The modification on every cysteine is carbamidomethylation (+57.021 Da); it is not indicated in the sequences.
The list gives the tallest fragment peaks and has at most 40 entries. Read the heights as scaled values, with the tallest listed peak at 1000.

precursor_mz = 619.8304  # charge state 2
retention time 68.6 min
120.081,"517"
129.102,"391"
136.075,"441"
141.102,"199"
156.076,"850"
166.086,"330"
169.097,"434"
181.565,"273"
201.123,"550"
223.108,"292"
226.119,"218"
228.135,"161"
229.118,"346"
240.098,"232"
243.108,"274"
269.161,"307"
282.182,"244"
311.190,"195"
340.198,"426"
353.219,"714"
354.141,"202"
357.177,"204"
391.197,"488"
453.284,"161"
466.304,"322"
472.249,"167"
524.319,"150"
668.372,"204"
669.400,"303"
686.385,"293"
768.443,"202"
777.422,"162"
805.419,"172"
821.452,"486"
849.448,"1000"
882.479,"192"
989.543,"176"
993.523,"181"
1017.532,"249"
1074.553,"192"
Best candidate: VEQNFPAIAIH
Certainty: 99%
Calculated mass: 1237.6455 Da
Matched intensity: 43%
Bond coverage: 9 of 10
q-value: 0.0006
Order not fixed by the main ion series: V1-E2
What each peak is:
120.081: imm(F)
156.076: y1
201.123: a2
229.118: b2
269.161: y2
282.182: int. PAI
311.190: y6++
340.198: y3
353.219: int. PAIA
357.177: b3
453.284: y4
466.304: int. PAIAI
524.319: y5
768.443: y7
882.479: y8
993.523: y9-NH3

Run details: The sample under study is from Homo sapiens. Digested with chymotrypsin. MS instrument: Orbitrap Eclipse | fragmentation: HCD.